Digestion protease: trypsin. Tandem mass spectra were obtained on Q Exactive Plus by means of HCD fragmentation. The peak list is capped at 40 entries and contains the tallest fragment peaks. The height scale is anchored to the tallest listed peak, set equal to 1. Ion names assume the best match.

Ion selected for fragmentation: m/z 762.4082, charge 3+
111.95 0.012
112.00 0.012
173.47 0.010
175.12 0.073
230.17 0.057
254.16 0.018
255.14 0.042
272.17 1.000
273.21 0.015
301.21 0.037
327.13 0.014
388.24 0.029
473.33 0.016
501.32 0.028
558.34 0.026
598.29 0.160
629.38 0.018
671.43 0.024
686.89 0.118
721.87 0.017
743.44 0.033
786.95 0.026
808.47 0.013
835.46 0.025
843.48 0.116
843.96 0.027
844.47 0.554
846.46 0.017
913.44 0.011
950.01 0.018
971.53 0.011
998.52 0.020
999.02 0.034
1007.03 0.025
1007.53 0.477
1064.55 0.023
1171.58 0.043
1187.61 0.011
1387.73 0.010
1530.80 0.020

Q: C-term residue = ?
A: Arginine (R).

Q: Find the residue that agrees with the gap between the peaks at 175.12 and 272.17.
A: The residue matching the gap of 97.05 is proline (P), residue mass 97.05.

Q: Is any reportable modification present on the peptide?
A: Yes, the following: a TMT 6/10/11-plex tag on the N-terminus, deamidation on N7 and a TMT 6/10/11-plex tag on K9.

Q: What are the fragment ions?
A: y1 at 175.12, tag ion at 230.17, y2-H2O at 254.16, y2-NH3 at 255.14, y2 at 272.17, a1 at 273.21, b1 at 301.21, internal DPN at 327.13, b2 at 388.24, a3 at 473.33, b3 at 501.32, b4 at 558.34, y5 at 598.29, b9++ at 629.38, b5 at 671.43, b10++ at 686.89, y11++ at 721.87, b11++ at 743.44, b12++ at 786.95, b13-H2O++ at 835.46, b7 at 843.48, b13++ at 844.47, y8 at 913.44, b15++ at 950.01, b16-H2O++ at 998.52, b16-NH3++ at 999.02, b16++ at 1007.53

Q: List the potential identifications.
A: [+229.1629]-ASLGLGN[+0.9840]GK[+229.1629]DLSDPNDPR, 98%